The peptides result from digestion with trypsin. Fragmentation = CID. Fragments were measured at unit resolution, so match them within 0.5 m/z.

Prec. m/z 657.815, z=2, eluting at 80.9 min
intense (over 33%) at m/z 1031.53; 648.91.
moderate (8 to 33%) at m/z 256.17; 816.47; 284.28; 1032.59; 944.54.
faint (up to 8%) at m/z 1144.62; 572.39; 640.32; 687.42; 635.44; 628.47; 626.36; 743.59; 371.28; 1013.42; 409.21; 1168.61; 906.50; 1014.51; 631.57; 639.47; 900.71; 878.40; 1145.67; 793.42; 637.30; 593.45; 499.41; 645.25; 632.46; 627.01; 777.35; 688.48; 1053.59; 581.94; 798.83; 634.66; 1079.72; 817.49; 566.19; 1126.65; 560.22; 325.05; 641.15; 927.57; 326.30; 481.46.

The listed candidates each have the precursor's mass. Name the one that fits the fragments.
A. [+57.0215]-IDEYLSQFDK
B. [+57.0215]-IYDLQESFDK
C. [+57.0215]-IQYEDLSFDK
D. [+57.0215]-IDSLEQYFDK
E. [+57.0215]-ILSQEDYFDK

Option E: [+57.0215]-ILSQEDYFDK.

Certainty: probable
Assigned peaks:
256.17 → a_2+
284.28 → b_2+
371.28 → b_3+
409.21 → y_3+
572.39 → y_4+
628.47 → b_5+
648.91 → parent-H2O++
687.42 → y_5+
688.48 → y_5+ isotope
743.59 → b_6+
816.47 → y_6+
817.49 → y_6+ isotope
906.50 → b_7+
944.54 → y_7+
1013.42 → y_8-H2O+
1031.53 → y_8+
1032.59 → y_8+ isotope
1053.59 → b_8+
1144.62 → y_9+
1145.67 → y_9+ isotope
1168.61 → b_9+